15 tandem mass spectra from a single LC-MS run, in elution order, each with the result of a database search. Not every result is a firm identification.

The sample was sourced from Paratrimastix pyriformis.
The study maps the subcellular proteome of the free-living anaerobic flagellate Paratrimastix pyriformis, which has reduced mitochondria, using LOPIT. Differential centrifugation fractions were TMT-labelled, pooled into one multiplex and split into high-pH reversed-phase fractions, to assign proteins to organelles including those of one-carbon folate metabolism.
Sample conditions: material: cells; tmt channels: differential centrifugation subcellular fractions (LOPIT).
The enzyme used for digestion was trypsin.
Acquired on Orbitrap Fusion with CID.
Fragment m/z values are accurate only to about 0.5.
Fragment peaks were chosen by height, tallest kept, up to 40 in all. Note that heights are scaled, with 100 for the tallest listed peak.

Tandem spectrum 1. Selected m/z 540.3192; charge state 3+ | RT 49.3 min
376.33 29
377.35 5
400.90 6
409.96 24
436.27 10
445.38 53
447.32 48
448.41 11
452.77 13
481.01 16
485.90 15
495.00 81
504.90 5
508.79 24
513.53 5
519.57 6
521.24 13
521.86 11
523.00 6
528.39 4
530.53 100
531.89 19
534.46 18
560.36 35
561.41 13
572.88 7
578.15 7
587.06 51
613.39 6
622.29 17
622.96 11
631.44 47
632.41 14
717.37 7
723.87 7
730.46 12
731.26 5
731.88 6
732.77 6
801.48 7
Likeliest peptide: [+229.1629]-HNHAQ[+0.9840]AVALAK[+229.1629] (possible, 50%) / [+229.1629]-HN[+0.9840]HAQAVALAK[+229.1629] (possible, 40%)
The site of the modification is ambiguous.
Observed mass: 1617.936 Da
Identified fragments under the best match: 376.33 (y1) | 377.35 (y1 isotope) | 409.96 (b5^2+) | 436.27 (b6-H2O^2+) | 445.38 (b6^2+) | 447.32 (y2) | 448.41 (y2 isotope) | 485.90 (b7-H2O^2+) | 495.00 (b7^2+) | 521.24 (b8-H2O^2+) | 530.53 (b8^2+) | 534.46 (p-H2O^3+) | 560.36 (y3) | 561.41 (y3 isotope) | 587.06 (b9^2+) | 622.29 (b10^2+) | 631.44 (y4) | 632.41 (y4 isotope) | 730.46 (y5) | 731.26 (y5 isotope) | 801.48 (y6)

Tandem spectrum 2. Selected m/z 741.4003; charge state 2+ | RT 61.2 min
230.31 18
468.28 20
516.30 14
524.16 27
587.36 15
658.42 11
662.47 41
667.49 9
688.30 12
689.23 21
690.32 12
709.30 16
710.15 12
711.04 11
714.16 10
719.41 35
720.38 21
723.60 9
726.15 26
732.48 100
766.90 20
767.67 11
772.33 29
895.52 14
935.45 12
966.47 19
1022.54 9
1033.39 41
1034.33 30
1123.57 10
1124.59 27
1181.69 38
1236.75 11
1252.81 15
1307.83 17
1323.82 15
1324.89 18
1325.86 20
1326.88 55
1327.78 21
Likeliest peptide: [+229.1629]-AGGTAANYSTLAR (confident, 99%)
Monoisotopic mass: 1480.7837 Da; Error: +1.6 ppm; Observed mass: 1480.786 Da; Peptide ends: one end was not made by the enzyme
Identified fragments: 516.30 (b4) | 587.36 (b5) | 658.42 (b6) | 732.48 (p-H2O^2+) | 772.33 (b7) | 895.52 (y8) | 935.45 (b8) | 966.47 (y9) | 1022.54 (b9) | 1123.57 (b10) | 1124.59 (y11) | 1181.69 (y12) | 1236.75 (b11) | 1307.83 (b12)

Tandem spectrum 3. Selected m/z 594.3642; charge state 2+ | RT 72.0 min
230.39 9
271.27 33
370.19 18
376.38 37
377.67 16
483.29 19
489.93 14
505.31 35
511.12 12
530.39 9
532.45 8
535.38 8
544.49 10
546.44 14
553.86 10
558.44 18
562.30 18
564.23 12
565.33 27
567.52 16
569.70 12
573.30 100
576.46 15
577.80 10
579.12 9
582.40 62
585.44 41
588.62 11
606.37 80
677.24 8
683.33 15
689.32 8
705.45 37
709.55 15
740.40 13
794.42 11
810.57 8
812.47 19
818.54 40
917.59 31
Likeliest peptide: NGVVLVTEK[+229.1629] (confident, 99%)
Monoisotopic mass: 1186.7124 Da; Error: +1.2 ppm; Observed mass: 1186.714 Da
Identified fragments: 271.27 (b3) | 370.19 (b4) | 376.38 (y1) | 483.29 (b5) | 505.31 (y2) | 565.33 (b6-NH3) | 582.40 (b6) | 585.44 (p-H2O^2+) | 606.37 (y3) | 683.33 (b7) | 705.45 (y4) | 794.42 (b8-H2O) | 812.47 (b8) | 818.54 (y5) | 917.59 (y6)

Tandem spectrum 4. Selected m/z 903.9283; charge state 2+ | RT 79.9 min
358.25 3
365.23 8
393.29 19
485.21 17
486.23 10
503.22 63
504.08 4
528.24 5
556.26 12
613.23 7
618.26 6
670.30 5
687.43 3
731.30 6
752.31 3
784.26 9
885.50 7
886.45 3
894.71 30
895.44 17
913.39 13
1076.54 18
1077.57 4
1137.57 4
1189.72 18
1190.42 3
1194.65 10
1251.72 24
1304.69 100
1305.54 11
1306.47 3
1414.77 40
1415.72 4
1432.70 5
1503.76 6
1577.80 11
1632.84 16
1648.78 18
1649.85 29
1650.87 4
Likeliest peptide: [+229.1629]-YYGGNQ[+0.9840]YIDQAER (confident, 98%)
Monoisotopic mass: 1805.8423 Da; Error: -0.2 ppm; Observed mass: 1805.842 Da
Identified fragments: 358.25 (y3-NH3) | 365.23 (a1) | 393.29 (b1) | 485.21 (y4-H2O) | 503.22 (y4) | 504.08 (y4 isotope) | 528.24 (a2) | 556.26 (b2) | 613.23 (b3) | 618.26 (y5) | 670.30 (b4) | 731.30 (y6) | 784.26 (b5) | 885.50 (a6) | 913.39 (b6) | 1076.54 (b7) | 1077.57 (b7 isotope) | 1137.57 (y9) | 1189.72 (b8) | 1194.65 (y10) | 1251.72 (y11) | 1304.69 (b9) | 1305.54 (b9 isotope) | 1414.77 (y12) | 1432.70 (b10) | 1503.76 (b11) | 1632.84 (b12)

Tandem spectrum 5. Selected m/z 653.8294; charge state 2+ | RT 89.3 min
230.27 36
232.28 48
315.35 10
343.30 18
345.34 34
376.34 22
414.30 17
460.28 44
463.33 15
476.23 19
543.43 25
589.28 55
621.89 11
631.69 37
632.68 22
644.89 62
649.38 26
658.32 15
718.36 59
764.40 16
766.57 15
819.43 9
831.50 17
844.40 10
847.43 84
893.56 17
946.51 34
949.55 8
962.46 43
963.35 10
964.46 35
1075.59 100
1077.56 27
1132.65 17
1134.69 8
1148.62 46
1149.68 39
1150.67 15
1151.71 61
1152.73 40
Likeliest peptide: [+229.1629]-DMLEQ[+0.9840]VEGR (probable, 95%)
Monoisotopic mass: 1305.6438 Da; Error: +0.4 ppm; Observed mass: 1305.644 Da
Identified fragments: 232.28 (y2) | 345.34 (b1) | 460.28 (y4) | 476.23 (b2) | 589.28 (y5) | 644.89 (p-H2O^2+) | 718.36 (y6) | 819.43 (a5) | 831.50 (y7) | 847.43 (b5) | 946.51 (b6) | 962.46 (y8) | 963.35 (y8 isotope) | 1075.59 (b7) | 1132.65 (b8)

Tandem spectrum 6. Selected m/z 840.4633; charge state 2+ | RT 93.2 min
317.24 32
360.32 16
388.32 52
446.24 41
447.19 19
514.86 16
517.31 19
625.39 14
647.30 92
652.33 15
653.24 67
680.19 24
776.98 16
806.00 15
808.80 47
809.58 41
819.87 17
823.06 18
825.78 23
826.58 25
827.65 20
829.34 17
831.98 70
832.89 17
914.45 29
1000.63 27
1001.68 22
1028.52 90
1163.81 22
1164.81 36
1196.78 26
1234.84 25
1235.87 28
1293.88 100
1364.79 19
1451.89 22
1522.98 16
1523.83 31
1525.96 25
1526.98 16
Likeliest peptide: [+229.1629]-SEAYSSPSIVLAAR (possible, 60%)
Observed mass: 1678.912 Da
Identified fragments: 317.24 (y3 or b1) | 446.24 (b2) | 517.31 (b3) | 625.39 (y6-NH3) | 652.33 (a4) | 826.58 (y8) | 1000.63 (y10) | 1163.81 (y11) | 1234.84 (y12)

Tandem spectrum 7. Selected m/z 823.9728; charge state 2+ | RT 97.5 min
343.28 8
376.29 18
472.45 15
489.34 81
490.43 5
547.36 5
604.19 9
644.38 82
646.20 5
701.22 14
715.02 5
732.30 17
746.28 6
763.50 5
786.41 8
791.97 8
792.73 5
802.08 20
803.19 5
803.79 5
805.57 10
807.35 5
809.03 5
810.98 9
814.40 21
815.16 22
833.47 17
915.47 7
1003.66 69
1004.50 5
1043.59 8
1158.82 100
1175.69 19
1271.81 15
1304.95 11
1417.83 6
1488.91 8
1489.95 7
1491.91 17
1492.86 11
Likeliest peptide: [+229.1629]-LEGN[+0.9840]GITGADIK[+229.1629] (confident, 99%)
Monoisotopic mass: 1645.9292 Da; Error: +1.1 ppm; Observed mass: 1645.931 Da
Identified fragments: 343.28 (b1) | 376.29 (y1) | 472.45 (b2) | 489.34 (y2) | 490.43 (y2 isotope) | 604.19 (y3) | 644.38 (b4) | 701.22 (b5) | 732.30 (y5) | 786.41 (a6) | 814.40 (b6) | 815.16 (p-H2O^2+) | 833.47 (y6) | 915.47 (b7) | 1003.66 (y8) | 1004.50 (y8 isotope) | 1043.59 (b9) | 1158.82 (b10) | 1175.69 (y10) | 1271.81 (b11) | 1304.95 (y11)

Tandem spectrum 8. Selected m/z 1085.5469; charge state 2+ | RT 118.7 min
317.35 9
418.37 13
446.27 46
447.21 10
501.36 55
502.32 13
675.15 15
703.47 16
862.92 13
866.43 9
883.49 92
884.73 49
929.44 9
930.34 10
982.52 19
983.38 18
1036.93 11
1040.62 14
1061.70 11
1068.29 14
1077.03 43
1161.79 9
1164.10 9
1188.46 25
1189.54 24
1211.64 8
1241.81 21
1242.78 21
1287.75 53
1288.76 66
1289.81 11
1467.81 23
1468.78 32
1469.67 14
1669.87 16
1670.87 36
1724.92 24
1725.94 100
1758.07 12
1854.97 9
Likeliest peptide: [+229.1629]-SEPC[+57.0215]PEC[+57.0215]VVPGLDLAAAR (probable, 90%)
Monoisotopic mass: 2169.0761 Da; Error: +1.4 ppm; Observed mass: 2169.079 Da; Peptide ends: one end was not made by the enzyme
Identified fragments: 317.35 (y3 or b1) | 418.37 (a2) | 446.27 (b2) | 447.21 (b2 isotope) | 501.36 (y5) | 502.32 (y5 isotope) | 703.47 (b4) | 862.92 (y16^2+) | 866.43 (y9-NH3) | 883.49 (y9) | 929.44 (b6) | 982.52 (y10) | 1061.70 (a7) | 1188.46 (b8) | 1241.81 (y12) | 1287.75 (b9) | 1467.81 (y14) | 1669.87 (b13) | 1724.92 (y16)

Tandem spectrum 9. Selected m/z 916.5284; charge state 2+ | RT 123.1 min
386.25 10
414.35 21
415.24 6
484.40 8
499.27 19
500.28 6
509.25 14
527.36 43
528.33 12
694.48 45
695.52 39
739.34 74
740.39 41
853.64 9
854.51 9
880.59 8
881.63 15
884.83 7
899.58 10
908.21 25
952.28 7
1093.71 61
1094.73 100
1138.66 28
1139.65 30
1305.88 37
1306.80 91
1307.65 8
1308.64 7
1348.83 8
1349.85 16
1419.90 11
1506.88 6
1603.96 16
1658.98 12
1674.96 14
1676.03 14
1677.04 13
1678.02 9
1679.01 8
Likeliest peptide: [+229.1629]-PSLPDGGVGEPLPVLR (probable, 90%)
Monoisotopic mass: 1831.0406 Da; Error: +0.9 ppm; Observed mass: 1831.042 Da
Identified fragments: 386.25 (a2) | 414.35 (b2) | 415.24 (b2 isotope) | 484.40 (y4) | 499.27 (a3) | 509.25 (b3-H2O) | 527.36 (b3) | 528.33 (b3 isotope) | 694.48 (y6) | 739.34 (b5) | 740.39 (b5 isotope) | 853.64 (b7) | 880.59 (y8) | 1093.71 (y11) | 1138.66 (b10) | 1305.88 (y13) | 1348.83 (b12)

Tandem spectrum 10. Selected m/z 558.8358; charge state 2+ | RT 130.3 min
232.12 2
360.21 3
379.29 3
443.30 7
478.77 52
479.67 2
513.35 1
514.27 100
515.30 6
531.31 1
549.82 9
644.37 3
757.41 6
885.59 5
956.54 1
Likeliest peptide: [+229.1629]-MAVLIQAAA (probable, 90%)
Monoisotopic mass: 1115.6576 Da; Error: -0.5 ppm; Observed mass: 1115.657 Da; Peptide ends: one end was not made by the enzyme
Identified fragments: 232.12 (y3) | 360.21 (y4) | 513.35 (b3-H2O) | 531.31 (b3) | 549.82 (p-H2O^2+) | 644.37 (b4) | 757.41 (b5) | 885.59 (b6) | 956.54 (b7)

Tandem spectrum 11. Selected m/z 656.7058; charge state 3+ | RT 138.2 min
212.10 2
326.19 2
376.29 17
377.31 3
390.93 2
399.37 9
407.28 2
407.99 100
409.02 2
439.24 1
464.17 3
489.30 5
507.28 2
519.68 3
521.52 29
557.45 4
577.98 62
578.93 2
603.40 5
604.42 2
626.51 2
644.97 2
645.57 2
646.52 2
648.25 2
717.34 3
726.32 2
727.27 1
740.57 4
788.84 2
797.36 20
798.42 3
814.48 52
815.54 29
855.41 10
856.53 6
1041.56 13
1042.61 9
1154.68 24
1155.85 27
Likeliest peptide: [+229.1629]-SYFVEWIPNNIK[+229.1629] (confident, 99%)
Monoisotopic mass: 1967.0922 Da; Error: +1.7 ppm; Observed mass: 1967.096 Da; Peptide ends: one end was not made by the enzyme
Identified fragments: 376.29 (y1) | 377.31 (y1 isotope) | 407.99 (y5^2+) | 464.17 (y6^2+) | 489.30 (y2) | 521.52 (b6^2+) | 557.45 (y7^2+) | 577.98 (b7^2+) | 603.40 (y3) | 604.42 (y3 isotope) | 717.34 (y4) | 740.57 (b10^2+) | 797.36 (b11^2+ or y5-NH3) | 814.48 (y5) | 815.54 (y5 isotope) | 855.41 (b5) | 856.53 (b5 isotope) | 1041.56 (b6) | 1042.61 (b6 isotope) | 1154.68 (b7)

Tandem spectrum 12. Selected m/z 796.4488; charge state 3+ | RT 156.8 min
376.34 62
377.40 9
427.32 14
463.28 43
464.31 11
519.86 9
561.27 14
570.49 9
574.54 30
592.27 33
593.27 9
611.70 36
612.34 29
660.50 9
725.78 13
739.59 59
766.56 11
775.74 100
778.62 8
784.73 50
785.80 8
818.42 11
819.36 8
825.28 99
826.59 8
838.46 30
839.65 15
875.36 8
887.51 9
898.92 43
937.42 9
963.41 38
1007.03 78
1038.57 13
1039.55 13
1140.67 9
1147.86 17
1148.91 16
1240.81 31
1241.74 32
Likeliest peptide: [+229.1629]-VDFQVGYTTPLVVFQ[+0.9840]SK[+229.1629] (confident, 99%)
Monoisotopic mass: 2386.3190 Da; Error: +2.3 ppm; Observed mass: 2386.325 Da
Identified fragments: 376.34 (y1) | 377.40 (y1 isotope) | 463.28 (y2) | 464.31 (y2 isotope) | 519.86 (b7^2+) | 561.27 (b8-H2O^2+) | 570.49 (b8^2+) | 574.54 (y8^2+) | 592.27 (y3) | 593.27 (y3 isotope) | 660.50 (b10-H2O^2+) | 725.78 (b11^2+) | 739.59 (y4) | 766.56 (b12-H2O^2+) | 775.74 (b12^2+) | 818.42 (b5) | 825.28 (b13^2+) | 838.46 (y5) | 839.65 (y5 isotope) | 875.36 (b6) | 898.92 (y14^2+ or b14^2+) | 937.42 (y6) | 963.41 (b15^2+) | 1007.03 (b16^2+) | 1038.57 (b7) | 1147.86 (y8) | 1240.81 (b9)

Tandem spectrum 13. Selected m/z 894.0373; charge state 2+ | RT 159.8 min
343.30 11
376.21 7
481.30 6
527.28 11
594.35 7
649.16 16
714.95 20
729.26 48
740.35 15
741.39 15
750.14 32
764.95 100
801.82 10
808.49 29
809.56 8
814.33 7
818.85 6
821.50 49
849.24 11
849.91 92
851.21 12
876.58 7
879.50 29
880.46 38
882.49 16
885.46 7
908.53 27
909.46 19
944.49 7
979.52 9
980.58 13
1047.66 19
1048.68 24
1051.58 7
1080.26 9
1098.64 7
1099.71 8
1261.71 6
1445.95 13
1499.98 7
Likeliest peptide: [+229.1629]-LPSPLAAPAPLQAALQ (likely, 80%)
Observed mass: 1786.060 Da
Identified fragments: 343.30 (b1) | 527.28 (b3) | 740.35 (y7) | 808.49 (b6) | 809.56 (b6 isotope) | 879.50 (b7) | 908.53 (y9) | 909.46 (y9 isotope) | 979.52 (y10) | 1047.66 (b9) | 1499.98 (a14)

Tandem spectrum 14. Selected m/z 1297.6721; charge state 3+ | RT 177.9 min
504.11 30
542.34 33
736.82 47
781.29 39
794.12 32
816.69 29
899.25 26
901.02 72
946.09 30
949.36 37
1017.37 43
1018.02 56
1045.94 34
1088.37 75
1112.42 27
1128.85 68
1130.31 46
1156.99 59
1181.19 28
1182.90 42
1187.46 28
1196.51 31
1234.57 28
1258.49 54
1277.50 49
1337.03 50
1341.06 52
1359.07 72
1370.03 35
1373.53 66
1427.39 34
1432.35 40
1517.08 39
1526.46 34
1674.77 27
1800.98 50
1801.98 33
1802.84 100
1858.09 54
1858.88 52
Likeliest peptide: [+229.1629]-LAQPAAPAYSGLFSSAEAAGPAPAATAYAAEWEALLR at M+1 (probable, 90%)
Monoisotopic mass: 3888.9889 Da; Observed mass: 3889.994 Da (M+1 peak)
Identified fragments: 542.34 (b3) | 901.02 (y17^2+) | 1017.37 (b19^2+) | 1045.94 (b20^2+) | 1112.42 (b9) | 1187.46 (y24^2+) | 1370.03 (b12) | 1517.08 (b13) | 1674.77 (y34^2+) | 1800.98 (y17) | 1858.09 (y18)

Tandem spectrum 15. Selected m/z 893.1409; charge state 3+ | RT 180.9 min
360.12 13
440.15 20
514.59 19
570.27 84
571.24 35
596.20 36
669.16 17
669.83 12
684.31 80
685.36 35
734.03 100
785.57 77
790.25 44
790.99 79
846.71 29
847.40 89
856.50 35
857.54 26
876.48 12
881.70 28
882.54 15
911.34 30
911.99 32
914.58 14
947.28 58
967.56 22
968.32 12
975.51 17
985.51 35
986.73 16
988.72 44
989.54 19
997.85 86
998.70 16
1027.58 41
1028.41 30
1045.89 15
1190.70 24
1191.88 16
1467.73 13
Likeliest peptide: [+229.1629]-GLVDDANIYFQ[+0.9840]LLEATNPIANR (likely, 70%) / [+229.1629]-GLVDDAN[+0.9840]IYFQLLEATNPIANR (unlikely, 10%)
The site of the modification is ambiguous.
Observed mass: 2676.401 Da
Identified fragments under the best match: 360.12 (y3) | 514.59 (b8^2+) | 570.27 (y5) | 571.24 (y5 isotope) | 684.31 (y6) | 685.36 (y6 isotope) | 734.03 (b11^2+) | 785.57 (y7) | 790.25 (b12^2+) | 847.40 (b13^2+) | 856.50 (y8) | 911.34 (b14^2+) | 914.58 (b7) | 947.28 (b15^2+) | 967.56 (y9-H2O) | 985.51 (y9) | 988.72 (b16-H2O^2+) | 997.85 (b16^2+) | 1027.58 (b8) | 1028.41 (b8 isotope) | 1045.89 (b17-H2O^2+) | 1190.70 (b9) | 1191.88 (b9 isotope)